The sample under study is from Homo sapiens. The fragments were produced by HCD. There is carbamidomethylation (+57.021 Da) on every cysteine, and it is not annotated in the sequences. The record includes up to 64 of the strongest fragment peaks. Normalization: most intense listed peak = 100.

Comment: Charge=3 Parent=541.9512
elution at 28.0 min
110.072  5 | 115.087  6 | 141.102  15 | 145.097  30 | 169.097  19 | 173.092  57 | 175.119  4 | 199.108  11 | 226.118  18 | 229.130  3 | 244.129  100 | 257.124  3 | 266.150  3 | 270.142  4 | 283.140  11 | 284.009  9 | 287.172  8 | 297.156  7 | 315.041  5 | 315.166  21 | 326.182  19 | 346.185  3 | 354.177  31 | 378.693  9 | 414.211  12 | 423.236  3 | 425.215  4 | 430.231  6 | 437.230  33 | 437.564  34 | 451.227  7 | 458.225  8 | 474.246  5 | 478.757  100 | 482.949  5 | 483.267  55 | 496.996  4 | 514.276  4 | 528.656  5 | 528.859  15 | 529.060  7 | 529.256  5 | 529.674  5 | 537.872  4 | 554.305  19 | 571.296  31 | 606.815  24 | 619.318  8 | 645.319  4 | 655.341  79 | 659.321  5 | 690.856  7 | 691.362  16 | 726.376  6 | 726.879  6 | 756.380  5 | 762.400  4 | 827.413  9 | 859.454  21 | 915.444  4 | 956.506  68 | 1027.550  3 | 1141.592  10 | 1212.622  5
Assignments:
* 478.757 = y10 2+
* 244.129 = b3
* 655.341 = y15 2+
* 956.506 = y10
* 173.092 = b2
* 483.267 = y5
* 354.177 = PAGGA internal
* 571.296 = b14 2+
* 145.097 = a2
* 606.815 = y14 2+
* 315.166 = b4
* 859.454 = y9
* 554.305 = y6
* 169.097 = AP internal
* 226.118 = b3-H2O
* 691.362 = y7
* 141.102 = AP-CO internal
* 283.140 = PAGG internal
* 287.172 = a4
* 297.156 = b4-H2O
* 451.227 = PAGGAP internal
* 690.856 = y16 2+
* 430.231 = y9 2+
* 726.879 = y17 2+ 13C
* 726.376 = y17 2+
* 110.072 = H immonium
* 474.246 = PPAHA internal
* 1212.622 = y14
* 514.276 = y11 2+
* 175.119 = y1
* 762.400 = y8
* 257.124 = AGGA internal
* 266.150 = APP internal
* 346.185 = y7 2+
* 1027.550 = y11
Interpretation: TAAAPAGGAPPAHAPGPGR, confident
Mods: none
Calculated monoisotopic mass: 1622.8277 Da
Mass error: +2.5 ppm
Intensity explained: 76%
From protein: EKC/KEOPS complex subunit LAGE3 (LAGE3, Q14657)
Measured neutral mass: 1622.832 Da